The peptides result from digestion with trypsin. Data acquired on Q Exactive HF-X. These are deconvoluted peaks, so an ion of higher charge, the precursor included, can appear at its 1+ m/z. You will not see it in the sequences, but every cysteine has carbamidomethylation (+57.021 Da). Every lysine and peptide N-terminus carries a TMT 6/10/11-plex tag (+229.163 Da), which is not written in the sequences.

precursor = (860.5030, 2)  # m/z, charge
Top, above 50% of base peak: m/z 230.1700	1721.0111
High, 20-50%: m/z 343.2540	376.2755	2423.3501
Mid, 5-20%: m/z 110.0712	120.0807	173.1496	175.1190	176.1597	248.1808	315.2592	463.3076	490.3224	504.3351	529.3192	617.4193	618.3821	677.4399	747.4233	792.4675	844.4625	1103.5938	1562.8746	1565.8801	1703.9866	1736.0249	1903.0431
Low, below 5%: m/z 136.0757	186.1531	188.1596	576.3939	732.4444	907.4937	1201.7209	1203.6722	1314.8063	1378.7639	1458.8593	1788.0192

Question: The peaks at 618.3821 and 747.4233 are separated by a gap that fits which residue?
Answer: The spacing comes out at 129.0412. That corresponds to glutamate (E), residue mass 129.0426.

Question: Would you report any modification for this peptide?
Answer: Nope.

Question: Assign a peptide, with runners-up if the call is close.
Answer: LFQELQDLQK
Assignment confidence: firm, 99%

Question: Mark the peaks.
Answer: 120.0807 -> imm. F, 230.1700 -> whole tag, 315.2592 -> a1, 343.2540 -> b1, 376.2755 -> y1, 490.3224 -> b2, 504.3351 -> y2, 617.4193 -> y3, 618.3821 -> b3, 732.4444 -> y4, 747.4233 -> b4, 1103.5938 -> b7

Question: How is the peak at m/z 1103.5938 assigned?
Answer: The peak at m/z 1103.5938 belongs to b7, i.e. the first 7 residues (LFQELQD), charge 1+.

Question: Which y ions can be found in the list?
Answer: y1, y2, y3 and y4.

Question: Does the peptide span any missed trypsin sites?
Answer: It has none.

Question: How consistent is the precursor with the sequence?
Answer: Theoretical m/z = 860.5059, thus error = -3.4 ppm.